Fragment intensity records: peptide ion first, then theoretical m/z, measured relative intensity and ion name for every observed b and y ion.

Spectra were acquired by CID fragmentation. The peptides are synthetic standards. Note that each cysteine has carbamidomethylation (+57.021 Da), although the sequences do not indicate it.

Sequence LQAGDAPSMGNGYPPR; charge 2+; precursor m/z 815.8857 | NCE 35
242.150, 30 "b_2"
272.172, 20 "y_2"
313.187, 80 "b_3"
369.224, 430 "y_3"
370.208, 60 "b_4"
446.211, 10 "y_8²⁺"
485.235, 70 "b_5"
532.288, 40 "y_4"
538.253, 80 "y_10²⁺"
556.273, 170 "b_6"
589.309, 60 "y_5"
653.325, 20 "b_7"
659.796, 20 "y_13²⁺"
695.314, 280 "y_14²⁺"
703.352, 40 "y_6"
740.357, 60 "b_8"
760.374, 640 "y_7"
871.398, 50 "b_9"
891.414, 70 "y_8"
928.419, 20 "b_10"
978.446, 50 "y_9"
1042.462, 30 "b_11"
1075.499, 1000 "y_10"
1099.484, 20 "b_12"
1146.536, 230 "y_11"
1261.563, 40 "y_12"
1262.547, 420 "b_13"
1318.584, 100 "y_13"
1359.600, 20 "b_14"
1389.622, 220 "y_14"

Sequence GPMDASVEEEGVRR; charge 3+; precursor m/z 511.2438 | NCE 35
155.081, 20 "b_2"
286.122, 20 "b_3"
308.680, 20 "y_5²⁺"
373.201, 30 "y_6²⁺"
401.149, 40 "b_4"
437.723, 30 "y_7²⁺"
472.186, 20 "b_5"
487.310, 70 "y_4"
530.773, 250 "y_9²⁺"
566.291, 390 "y_10²⁺"
623.805, 1000 "y_11²⁺"
689.325, 620 "y_12²⁺"

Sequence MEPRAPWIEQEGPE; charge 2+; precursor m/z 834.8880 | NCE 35
245.113, 30 "y_2"
302.135, 50 "y_3"
431.177, 30 "y_4"
514.244, 50 "b_4"
559.236, 50 "y_5"
585.281, 100 "b_5"
619.803, 30 "b_10²⁺"
682.334, 20 "b_6"
684.324, 20 "b_11²⁺"
688.278, 90 "y_6"
704.846, 1000 "y_12²⁺"
712.835, 60 "b_12²⁺"
761.361, 60 "b_13²⁺"
769.368, 20 "y_13²⁺"
801.362, 80 "y_7"
868.413, 70 "b_7"
981.497, 210 "b_8"
1084.495, 120 "y_9"
1110.540, 100 "b_9"
1155.532, 40 "y_10"
1238.599, 80 "b_10"
1367.641, 110 "b_11"
1408.686, 50 "y_12"
1424.663, 90 "b_12"

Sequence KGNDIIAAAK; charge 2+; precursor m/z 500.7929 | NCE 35
147.113, 60 "y_1"
186.124, 20 "b_2"
218.150, 140 "y_2"
289.187, 110 "y_3"
300.167, 20 "b_3"
356.703, 50 "b_7²⁺"
360.224, 190 "y_4"
392.222, 40 "b_8²⁺"
415.194, 280 "b_4"
427.740, 10 "b_9²⁺"
473.308, 210 "y_5"
528.278, 50 "b_5"
586.392, 410 "y_6"
641.362, 110 "b_6"
701.419, 100 "y_7"
712.399, 180 "b_7"
783.436, 260 "b_8"
815.462, 150 "y_8"
854.473, 420 "b_9"
872.484, 1000 "y_9"

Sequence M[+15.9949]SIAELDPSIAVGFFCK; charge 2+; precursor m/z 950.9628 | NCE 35
307.143, 10 "y_2"
348.159, 90 "b_3"
419.196, 40 "b_4"
454.212, 80 "y_3"
471.249, 10 "y_8²⁺"
514.765, 20 "y_9²⁺"
548.238, 60 "b_5"
601.280, 40 "y_4"
658.302, 360 "y_5"
661.323, 90 "b_6"
741.869, 20 "y_13²⁺"
757.370, 170 "y_6"
776.349, 440 "b_7"
777.387, 100 "y_14²⁺"
828.407, 320 "y_7"
833.929, 30 "y_15²⁺"
873.402, 30 "b_8"
941.491, 180 "y_8"
960.434, 20 "b_9"
1028.523, 30 "y_9"
1073.518, 140 "b_10"
1125.576, 1000 "y_10"
1144.555, 80 "b_11"
1240.603, 570 "y_11"
1243.624, 210 "b_12"
1300.645, 40 "b_13"
1353.687, 260 "y_12"
1447.714, 100 "b_14"
1482.730, 170 "y_13"
1553.767, 190 "y_14"
1594.782, 20 "b_15"
1754.813, 30 "b_16"

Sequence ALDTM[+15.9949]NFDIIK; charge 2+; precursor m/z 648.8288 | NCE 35
185.128, 41 "b_2"
260.197, 265 "y_2"
300.155, 204 "b_3"
318.192, 41 "y_5²⁺"
373.281, 163 "y_3"
375.213, 20 "y_6²⁺"
401.203, 122 "b_4"
448.731, 82 "y_7²⁺"
488.308, 449 "y_4"
499.255, 286 "y_8²⁺"
548.238, 1000 "b_5"
556.768, 918 "y_9²⁺"
613.310, 428 "y_10²⁺"
635.376, 204 "y_5"
662.281, 61 "b_6"
749.419, 490 "y_6"
809.350, 184 "b_7"
896.455, 367 "y_7"
924.377, 184 "b_8"
997.502, 490 "y_8"
1037.461, 408 "b_9"
1112.529, 979 "y_9"
1150.545, 469 "b_10"

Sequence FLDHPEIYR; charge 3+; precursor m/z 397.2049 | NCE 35
261.160, 80 "b_2"
339.184, 220 "y_5²⁺"
407.714, 40 "y_6²⁺"
451.266, 20 "y_3"
465.227, 1000 "y_7²⁺"
513.246, 90 "b_4"
521.769, 250 "y_8²⁺"
677.362, 80 "y_5"

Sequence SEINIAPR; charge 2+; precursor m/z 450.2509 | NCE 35
175.119, 20 "y_1"
217.082, 390 "b_2"
272.172, 340 "y_2"
285.672, 50 "y_5²⁺"
330.166, 200 "b_3"
342.214, 220 "y_6²⁺"
343.209, 1000 "y_3"
406.735, 20 "y_7²⁺"
444.209, 40 "b_4"
456.293, 150 "y_4"
557.293, 500 "b_5"
570.336, 490 "y_5"
628.330, 170 "b_6"
683.420, 520 "y_6"
725.383, 10 "b_7"